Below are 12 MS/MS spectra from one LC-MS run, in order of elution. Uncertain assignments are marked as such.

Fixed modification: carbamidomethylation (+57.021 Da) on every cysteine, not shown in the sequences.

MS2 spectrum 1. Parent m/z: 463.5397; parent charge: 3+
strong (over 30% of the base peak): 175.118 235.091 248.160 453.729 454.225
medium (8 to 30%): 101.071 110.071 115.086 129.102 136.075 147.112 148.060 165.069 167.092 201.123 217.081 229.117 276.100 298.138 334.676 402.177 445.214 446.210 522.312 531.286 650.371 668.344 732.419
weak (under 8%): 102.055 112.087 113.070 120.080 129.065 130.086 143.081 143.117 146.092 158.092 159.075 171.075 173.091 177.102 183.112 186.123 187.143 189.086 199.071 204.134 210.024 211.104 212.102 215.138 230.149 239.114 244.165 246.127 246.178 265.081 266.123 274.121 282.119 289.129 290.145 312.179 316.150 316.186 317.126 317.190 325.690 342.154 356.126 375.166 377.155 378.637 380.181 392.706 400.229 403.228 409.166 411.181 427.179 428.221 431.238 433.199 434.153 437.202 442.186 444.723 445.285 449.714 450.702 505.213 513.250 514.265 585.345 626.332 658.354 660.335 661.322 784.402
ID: SGHHCCQPLHR
Posterior probability: 0.90
Next best: -
Modifications: only the fixed ones | Error: -1.0 ppm | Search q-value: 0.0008
Peak assignments:
101.071 imm. Q
110.071 imm. H
112.087 imm. R-17
158.092 y_1-17
175.118 y_1
282.119 b_3
312.179 y_2
325.690 y_5^2+
434.153 b_7^2+
522.312 y_4
650.371 y_5

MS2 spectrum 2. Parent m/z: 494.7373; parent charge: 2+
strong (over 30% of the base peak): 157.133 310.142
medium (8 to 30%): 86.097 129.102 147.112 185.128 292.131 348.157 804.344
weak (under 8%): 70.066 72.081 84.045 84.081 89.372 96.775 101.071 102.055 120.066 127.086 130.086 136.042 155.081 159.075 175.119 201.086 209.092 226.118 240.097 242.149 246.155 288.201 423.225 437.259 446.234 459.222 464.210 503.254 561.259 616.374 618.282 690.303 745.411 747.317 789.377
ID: ALGEDEQAR
Posterior probability: 0.99
Next best: -
Modifications: none | Error: -2.1 ppm | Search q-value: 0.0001
Peak assignments:
84.045 imm. E-18
86.097 imm. L/I
101.071 imm. Q
102.055 imm. E
157.133 a_2
175.119 y_1
185.128 b_2
242.149 b_3
246.155 y_2
459.222 y_8^2+
503.254 y_4
618.282 y_5
747.317 y_6
804.344 y_7

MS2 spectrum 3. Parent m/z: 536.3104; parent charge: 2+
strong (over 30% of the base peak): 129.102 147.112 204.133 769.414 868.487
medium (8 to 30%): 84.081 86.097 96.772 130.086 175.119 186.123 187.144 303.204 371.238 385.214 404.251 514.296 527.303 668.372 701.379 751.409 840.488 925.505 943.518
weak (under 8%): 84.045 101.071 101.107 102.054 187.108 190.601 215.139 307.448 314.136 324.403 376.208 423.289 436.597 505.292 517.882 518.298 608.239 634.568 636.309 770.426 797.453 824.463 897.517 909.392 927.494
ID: TIRPAETVGK
Posterior probability: 0.99
Next best: -
Modifications: none | Error: -2.0 ppm | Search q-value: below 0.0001
Peak assignments:
84.045 imm. E-18
84.081 imm. K-17
86.097 imm. L/I
101.107 imm. K
102.054 imm. E
129.102 y_1-18
130.086 y_1-17
147.112 y_1
186.123 y_2-18
187.108 y_2-17
187.144 a_2
204.133 y_2
215.139 b_2
303.204 y_3
371.238 b_3
376.208 b_7-18^2+
385.214 b_7^2+
404.251 y_4
527.303 prec-18^2+
668.372 b_6
701.379 y_7
751.409 b_7-18
769.414 b_7
840.488 a_8
868.487 b_8
897.517 a_9
925.505 b_9

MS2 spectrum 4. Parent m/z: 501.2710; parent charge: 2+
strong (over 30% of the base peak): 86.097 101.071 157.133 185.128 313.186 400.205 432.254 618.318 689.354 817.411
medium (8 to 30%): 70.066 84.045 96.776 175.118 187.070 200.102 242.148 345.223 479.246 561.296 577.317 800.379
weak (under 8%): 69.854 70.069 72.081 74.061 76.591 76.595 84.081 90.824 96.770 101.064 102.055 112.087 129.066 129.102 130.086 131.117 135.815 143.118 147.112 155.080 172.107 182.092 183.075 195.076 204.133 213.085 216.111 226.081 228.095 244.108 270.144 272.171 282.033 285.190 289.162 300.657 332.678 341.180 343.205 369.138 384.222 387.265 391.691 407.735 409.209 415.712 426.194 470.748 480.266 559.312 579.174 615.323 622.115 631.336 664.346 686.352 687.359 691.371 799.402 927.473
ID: ALQAGESGLR
Posterior probability: 0.99
Next best: -
Modifications: none | Error: -2.7 ppm | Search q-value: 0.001
Peak assignments:
84.045 imm. E-18
86.097 imm. L/I
101.071 imm. Q
102.055 imm. E
112.087 imm. R-17
129.066 internal AG
157.133 a_2
172.107 internal QA-28
175.118 y_1
185.128 b_2
187.070 internal GE
200.102 internal QA
242.148 internal LQ
285.190 a_3
300.657 y_6-18^2+
313.186 b_3
345.223 y_3
384.222 b_4
400.205 y_8-18^2+
409.209 y_8^2+
432.254 y_4
561.296 y_5
618.318 y_6
689.354 y_7
799.402 y_8-18
800.379 y_8-17
817.411 y_8

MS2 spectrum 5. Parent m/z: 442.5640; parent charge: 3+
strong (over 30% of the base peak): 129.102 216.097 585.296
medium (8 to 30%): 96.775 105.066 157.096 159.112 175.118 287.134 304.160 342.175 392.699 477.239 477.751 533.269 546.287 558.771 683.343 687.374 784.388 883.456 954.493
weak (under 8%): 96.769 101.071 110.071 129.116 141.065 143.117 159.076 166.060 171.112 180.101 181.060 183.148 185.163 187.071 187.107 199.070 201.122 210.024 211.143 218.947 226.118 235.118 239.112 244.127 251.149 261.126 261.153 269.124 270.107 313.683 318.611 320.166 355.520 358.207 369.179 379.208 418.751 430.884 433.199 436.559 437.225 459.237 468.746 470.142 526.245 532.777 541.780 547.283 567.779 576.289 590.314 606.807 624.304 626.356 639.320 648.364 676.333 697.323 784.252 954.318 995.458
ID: GVSQAVTHIEER
Posterior probability: 0.99
Next best: -
Modifications: none | Error: -2.5 ppm | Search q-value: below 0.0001
Peak assignments:
101.071 imm. Q
110.071 imm. H
129.102 a_2
143.117 internal AV-28
157.096 b_2
159.112 internal VS-28
171.112 internal AV
175.118 y_1
187.107 internal VS
201.122 internal VT
216.097 internal SQ
226.118 b_3-18
239.112 internal TH
244.127 b_3
251.149 internal HI
287.134 y_2-17
304.160 y_2
342.175 y_5^2+
392.699 y_6^2+
433.199 y_3
436.559 prec-18^3+
468.746 y_8-18^2+
477.751 y_8^2+
532.777 y_9-18^2+
533.269 y_9-17^2+
541.780 y_9^2+
546.287 y_4
576.289 b_11^2+
585.296 y_10^2+
683.343 y_5
784.388 y_6
883.456 y_7
954.493 y_8

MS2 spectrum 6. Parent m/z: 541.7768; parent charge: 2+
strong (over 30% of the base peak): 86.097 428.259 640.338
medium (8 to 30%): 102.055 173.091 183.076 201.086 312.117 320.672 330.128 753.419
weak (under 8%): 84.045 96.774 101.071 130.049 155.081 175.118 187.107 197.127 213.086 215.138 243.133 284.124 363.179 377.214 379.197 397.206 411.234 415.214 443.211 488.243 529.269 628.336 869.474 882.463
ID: EAELPDPGVR
Posterior probability: 0.99
Next best: -
Modifications: none | Error: -1.2 ppm | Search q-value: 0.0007
Peak assignments:
84.045 imm. E-18
86.097 imm. L/I
102.055 a_1
155.081 internal PG
173.091 a_2
175.118 y_1
183.076 b_2-18
201.086 b_2
213.086 internal PD
215.138 internal EL-28
243.133 internal EL
312.117 b_3-18
320.672 y_6^2+
330.128 b_3
377.214 y_7^2+
411.234 y_4-17
415.214 a_4
428.259 y_4
443.211 b_4
640.338 y_6
753.419 y_7
882.463 y_8

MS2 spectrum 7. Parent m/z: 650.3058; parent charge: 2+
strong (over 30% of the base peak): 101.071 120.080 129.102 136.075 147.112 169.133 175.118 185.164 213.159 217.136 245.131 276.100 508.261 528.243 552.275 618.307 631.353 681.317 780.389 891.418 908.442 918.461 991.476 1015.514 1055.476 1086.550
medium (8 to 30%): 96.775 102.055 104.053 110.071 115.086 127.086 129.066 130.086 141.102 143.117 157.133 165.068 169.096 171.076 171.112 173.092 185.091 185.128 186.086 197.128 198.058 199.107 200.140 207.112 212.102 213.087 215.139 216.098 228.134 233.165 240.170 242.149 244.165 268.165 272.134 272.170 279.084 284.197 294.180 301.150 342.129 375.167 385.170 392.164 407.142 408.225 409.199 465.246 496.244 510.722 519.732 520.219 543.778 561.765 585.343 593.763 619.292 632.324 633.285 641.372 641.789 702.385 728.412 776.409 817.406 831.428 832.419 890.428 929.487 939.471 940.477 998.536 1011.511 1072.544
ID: LMM(+15.99)QVESGNFK
Posterior probability: 0.99
Next best: -
Modifications: oxidation on M3 | Error: -2.2 ppm | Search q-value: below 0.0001
Peak assignments:
101.071 imm. Q
102.055 imm. E
104.053 imm. M
120.080 imm. F
129.102 y_1-18
130.086 y_1-17
147.112 y_1
217.136 a_2
245.131 b_2
294.180 y_2
375.167 internal M(+15.99)QV
392.164 b_3
407.142 internal MM(+15.99)Q
408.225 y_3
465.246 y_4
496.244 y_9-64^2+
519.732 y_9-17^2+
520.219 b_4
528.243 y_9^2+
552.275 y_5
561.765 y_10-64^2+
593.763 y_10^2+
618.307 prec-64^2+
619.292 b_5
641.789 prec-17^2+
681.317 y_6
780.389 y_7
890.428 y_8-18
891.418 y_8-17
908.442 y_8
991.476 y_9-64
1055.476 y_9

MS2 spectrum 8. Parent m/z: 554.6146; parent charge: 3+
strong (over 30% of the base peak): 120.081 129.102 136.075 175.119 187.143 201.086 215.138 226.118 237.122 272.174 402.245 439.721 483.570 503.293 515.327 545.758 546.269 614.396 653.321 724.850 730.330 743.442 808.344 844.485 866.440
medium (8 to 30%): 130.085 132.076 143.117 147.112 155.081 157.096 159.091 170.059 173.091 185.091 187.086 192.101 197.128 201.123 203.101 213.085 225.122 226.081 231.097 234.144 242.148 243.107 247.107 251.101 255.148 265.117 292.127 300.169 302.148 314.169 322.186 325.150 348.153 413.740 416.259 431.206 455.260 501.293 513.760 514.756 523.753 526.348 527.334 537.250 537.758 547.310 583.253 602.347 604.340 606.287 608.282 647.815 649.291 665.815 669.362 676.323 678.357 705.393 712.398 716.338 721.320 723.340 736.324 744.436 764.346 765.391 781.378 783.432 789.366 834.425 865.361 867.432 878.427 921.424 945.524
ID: AEIQGVTEETTTGVAR
Posterior probability: 0.90
Next best: -
Modifications: none | Error: -2.9 ppm | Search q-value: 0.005
Peak assignments:
173.091 a_2
175.119 y_1
201.086 b_2
314.169 b_3
402.245 y_4
503.293 y_5
523.753 y_10-18^2+
604.340 y_6
705.393 y_7
834.425 y_8

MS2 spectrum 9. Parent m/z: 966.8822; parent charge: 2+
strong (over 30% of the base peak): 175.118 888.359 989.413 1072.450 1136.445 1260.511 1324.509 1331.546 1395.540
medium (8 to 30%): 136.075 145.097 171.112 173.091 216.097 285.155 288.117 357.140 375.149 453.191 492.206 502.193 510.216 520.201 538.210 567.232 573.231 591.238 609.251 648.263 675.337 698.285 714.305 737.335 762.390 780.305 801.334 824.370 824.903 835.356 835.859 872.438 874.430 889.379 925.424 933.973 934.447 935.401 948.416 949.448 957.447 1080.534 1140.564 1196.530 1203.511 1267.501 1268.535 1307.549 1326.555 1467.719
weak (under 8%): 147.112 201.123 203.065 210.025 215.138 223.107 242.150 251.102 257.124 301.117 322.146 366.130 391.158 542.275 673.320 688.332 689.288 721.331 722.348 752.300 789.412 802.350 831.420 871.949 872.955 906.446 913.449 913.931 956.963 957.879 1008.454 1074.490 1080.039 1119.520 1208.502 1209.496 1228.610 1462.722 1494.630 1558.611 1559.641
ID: TADSYAGMM(+15.99)TSSFNMM(+15.99)R
Posterior probability: 0.70
Next best: TADSYAGMM(+15.99)TSSFNM(+15.99)MR (0.25)
The fragments leave the site open.
Peak assignments (first sequence):
136.075 imm. Y
145.097 a_2
173.091 b_2
175.118 y_1
203.065 internal DS
223.107 internal SY-28
251.102 internal SY
288.117 b_3
357.140 b_4-18
366.130 internal DSY
375.149 b_4
453.191 y_3
510.216 a_5
520.201 b_5-18
538.210 b_5
567.232 y_4
591.238 b_6-18
609.251 b_6
648.263 b_7-18
698.285 y_12^2+
714.305 y_5
737.335 y_6-64
801.334 y_6
824.370 y_7-64
888.359 y_7
957.879 prec-18^2+
989.413 y_8
1072.450 y_9-64
1136.445 y_9
1260.511 y_11-64
1267.501 y_10
1324.509 y_11
1331.546 y_12-64
1395.540 y_12
1558.611 y_13

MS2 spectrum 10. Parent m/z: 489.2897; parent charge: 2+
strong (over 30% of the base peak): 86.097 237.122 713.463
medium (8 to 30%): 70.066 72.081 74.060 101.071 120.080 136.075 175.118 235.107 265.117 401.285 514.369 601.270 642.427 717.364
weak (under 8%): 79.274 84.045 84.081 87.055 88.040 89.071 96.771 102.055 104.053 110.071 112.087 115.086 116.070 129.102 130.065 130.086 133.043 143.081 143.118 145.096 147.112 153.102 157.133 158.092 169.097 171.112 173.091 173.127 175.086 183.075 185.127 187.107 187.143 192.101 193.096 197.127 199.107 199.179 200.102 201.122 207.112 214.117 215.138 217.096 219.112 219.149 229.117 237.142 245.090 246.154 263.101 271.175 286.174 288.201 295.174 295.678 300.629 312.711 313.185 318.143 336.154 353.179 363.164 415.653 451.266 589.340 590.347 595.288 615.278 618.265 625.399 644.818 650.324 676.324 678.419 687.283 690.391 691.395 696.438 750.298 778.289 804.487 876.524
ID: TYAQLLLR
Posterior probability: 0.99
Next best: -
Modifications: none | Error: -5.8 ppm | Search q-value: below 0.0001
Peak assignments:
74.060 a_1
84.045 imm. Q-17
86.097 imm. L/I
101.071 imm. Q
112.087 imm. R-17
136.075 imm. Y
158.092 y_1-17
175.118 y_1
200.102 internal AQ
207.112 internal YA-28
235.107 internal YA
237.122 a_2
265.117 b_2
271.175 y_2-17
288.201 y_2
313.185 internal AQL
318.143 b_3-18
336.154 b_3
363.164 internal YAQ
401.285 y_3
514.369 y_4
625.399 y_5-17
642.427 y_5
696.438 y_6-17
713.463 y_6
876.524 y_7

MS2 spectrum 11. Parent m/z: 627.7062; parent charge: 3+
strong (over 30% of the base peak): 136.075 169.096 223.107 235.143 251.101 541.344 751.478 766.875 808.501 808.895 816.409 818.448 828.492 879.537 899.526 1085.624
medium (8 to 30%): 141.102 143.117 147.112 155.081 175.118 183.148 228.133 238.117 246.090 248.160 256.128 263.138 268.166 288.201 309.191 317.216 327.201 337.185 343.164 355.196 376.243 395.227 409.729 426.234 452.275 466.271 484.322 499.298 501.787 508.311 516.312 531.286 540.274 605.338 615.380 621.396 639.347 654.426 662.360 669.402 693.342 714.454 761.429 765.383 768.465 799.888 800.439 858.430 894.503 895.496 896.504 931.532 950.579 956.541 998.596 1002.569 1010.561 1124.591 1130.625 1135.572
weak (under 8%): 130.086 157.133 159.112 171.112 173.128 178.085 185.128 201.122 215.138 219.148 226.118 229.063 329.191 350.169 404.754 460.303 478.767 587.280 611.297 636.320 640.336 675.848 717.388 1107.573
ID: ASHPVIGVGLAAGPLGPVIR
Posterior probability: 0.99
Next best: -
Modifications: none | Error: -1.5 ppm | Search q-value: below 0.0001
Peak assignments:
175.118 y_1
226.118 internal AGP
268.166 internal GPL
288.201 y_2
327.201 internal IGVG
376.243 y_7^2+
404.754 y_8^2+
409.729 b_9^2+
466.271 b_10^2+
484.322 y_4
501.787 b_11^2+
541.344 y_5
605.338 b_6
654.426 y_6
662.360 b_7
751.478 y_7
761.429 b_8
800.439 b_9-18
808.501 y_8
818.448 b_9
879.537 y_9
931.532 b_10
950.579 y_10
1002.569 b_11
1130.625 b_13

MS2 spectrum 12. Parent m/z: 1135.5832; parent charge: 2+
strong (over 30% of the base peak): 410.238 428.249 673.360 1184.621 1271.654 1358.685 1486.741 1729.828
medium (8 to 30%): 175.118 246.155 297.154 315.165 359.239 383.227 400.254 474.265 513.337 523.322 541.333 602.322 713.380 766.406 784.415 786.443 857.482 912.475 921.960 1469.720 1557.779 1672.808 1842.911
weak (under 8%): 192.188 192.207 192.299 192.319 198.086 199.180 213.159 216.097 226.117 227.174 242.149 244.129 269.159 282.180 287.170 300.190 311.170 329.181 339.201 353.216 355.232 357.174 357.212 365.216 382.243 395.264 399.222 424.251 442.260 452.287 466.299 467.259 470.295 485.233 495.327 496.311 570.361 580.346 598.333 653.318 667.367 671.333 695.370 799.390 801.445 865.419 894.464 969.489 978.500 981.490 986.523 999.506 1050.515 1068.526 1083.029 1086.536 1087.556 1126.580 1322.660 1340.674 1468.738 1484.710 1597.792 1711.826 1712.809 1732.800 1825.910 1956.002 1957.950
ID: AGSVLIGDAQSSPTEALAQDIAR
Posterior probability: 0.99
Next best: -
Modifications: none | Error: -1.4 ppm | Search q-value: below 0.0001
Peak assignments:
175.118 y_1
198.086 b_3-18
199.180 internal LI-28
213.159 internal VL
216.097 b_3
226.117 internal GSV-18
227.174 internal LI
244.129 internal GSV
246.155 y_2
282.180 internal SVL-18
287.170 a_4
297.154 b_4-18
300.190 internal SVL
315.165 b_4
357.174 internal QDI
357.212 internal GSVL
359.239 y_3
399.222 internal LIGD
400.254 a_5
410.238 b_5-18
428.249 b_5
474.265 y_4
513.337 a_6
523.322 b_6-18
541.333 b_6
580.346 b_7-18
602.322 y_5
671.333 y_13-17^2+
673.360 y_6
695.370 b_8-18
713.380 b_8
766.406 b_9-18
784.415 b_9
786.443 y_7
857.482 y_8
865.419 y_17^2+
894.464 b_10-18
912.475 b_10
921.960 y_18^2+
969.489 y_9-17
978.500 y_19^2+
981.490 b_11-18
986.523 y_9
999.506 b_11
1068.526 b_12-18
1086.536 b_12
1126.580 prec-18^2+
1184.621 y_11
1271.654 y_12
1340.674 y_13-18
1358.685 y_13
1468.738 y_14-18
1469.720 y_14-17
1484.710 b_16
1486.741 y_14
1557.779 y_15
1597.792 b_17
1672.808 y_16
1711.826 y_17-18
1712.809 y_17-17
1729.828 y_17
1842.911 y_18
1956.002 y_19

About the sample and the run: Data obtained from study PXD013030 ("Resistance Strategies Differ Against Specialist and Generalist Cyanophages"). Sample details: organism: Synechococcus; treatment: cyanophage infection. Cleavage enzyme: trypsin. Note that the data were acquired on Q Exactive with HCD fragmentation.